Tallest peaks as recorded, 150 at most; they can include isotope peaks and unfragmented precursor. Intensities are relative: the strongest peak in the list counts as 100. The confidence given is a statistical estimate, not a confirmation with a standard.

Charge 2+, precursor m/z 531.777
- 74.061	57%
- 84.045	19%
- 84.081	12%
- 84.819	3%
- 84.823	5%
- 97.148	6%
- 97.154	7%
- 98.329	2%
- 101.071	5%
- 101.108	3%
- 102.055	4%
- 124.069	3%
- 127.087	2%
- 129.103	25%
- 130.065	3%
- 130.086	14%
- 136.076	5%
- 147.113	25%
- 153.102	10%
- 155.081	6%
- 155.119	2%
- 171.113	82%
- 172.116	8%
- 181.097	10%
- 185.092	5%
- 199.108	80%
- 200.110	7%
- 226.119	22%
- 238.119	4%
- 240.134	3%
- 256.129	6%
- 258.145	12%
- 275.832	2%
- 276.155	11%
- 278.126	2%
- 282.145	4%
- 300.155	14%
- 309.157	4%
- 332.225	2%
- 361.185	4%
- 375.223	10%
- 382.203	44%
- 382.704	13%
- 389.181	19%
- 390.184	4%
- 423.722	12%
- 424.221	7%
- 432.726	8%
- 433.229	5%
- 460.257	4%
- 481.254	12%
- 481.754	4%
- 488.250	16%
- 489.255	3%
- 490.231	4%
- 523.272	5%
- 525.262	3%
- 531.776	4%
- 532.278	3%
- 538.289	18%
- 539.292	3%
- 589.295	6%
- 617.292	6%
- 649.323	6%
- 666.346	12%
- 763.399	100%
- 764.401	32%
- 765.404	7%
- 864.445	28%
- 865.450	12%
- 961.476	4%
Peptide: TPTPQYVEK - 99%
Backbone bonds with an ion: 8 of 8
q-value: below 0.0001
Order taken from the database: none
Peak assignments: a1 at 74.061, immonium E-H2O at 84.045, immonium K-NH3 at 84.081, immonium Q at 101.071, immonium K at 101.108, immonium E at 102.055, y1-H2O at 129.103, y1-NH3 at 130.086, immonium Y at 136.076, y1 at 147.113, a2 at 171.113, a2 M+1 at 172.116, b2-H2O at 181.097, b2 at 199.108, b2 M+1 at 200.110, internal PQ at 226.119, y2-H2O at 258.145, y2 at 276.155, b3-H2O at 282.145, b3 at 300.155, y3 at 375.223, y6(2+) at 382.203, y6(2+) M+1 at 382.704, internal PQY at 389.181, internal PQY M+1 at 390.184, y7-H2O(2+) at 423.722, internal PTPQ at 424.221, y7(2+) at 432.726, y7(2+) M+1 at 433.229, y8(2+) at 481.254, y8(2+) M+1 at 481.754, internal PQYV at 488.250, internal PQYV M+1 at 489.255, internal TPQY at 490.231, b5 at 525.262, precursor(2+) at 531.776, precursor(2+) M+1 at 532.278, y4 at 538.289, y4 M+1 at 539.292, internal PQYVE at 617.292, y5-NH3 at 649.323, y5 at 666.346, y6 at 763.399, y6 M+1 at 764.401, y6 M+2 at 765.404, y7 at 864.445, y7 M+1 at 865.450

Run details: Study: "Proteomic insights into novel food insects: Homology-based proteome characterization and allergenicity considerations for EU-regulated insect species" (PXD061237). Recorded for this sample: material: dried whole insect powder. Protein digestion was performed with trypsin. The instrument was Q Exactive HF.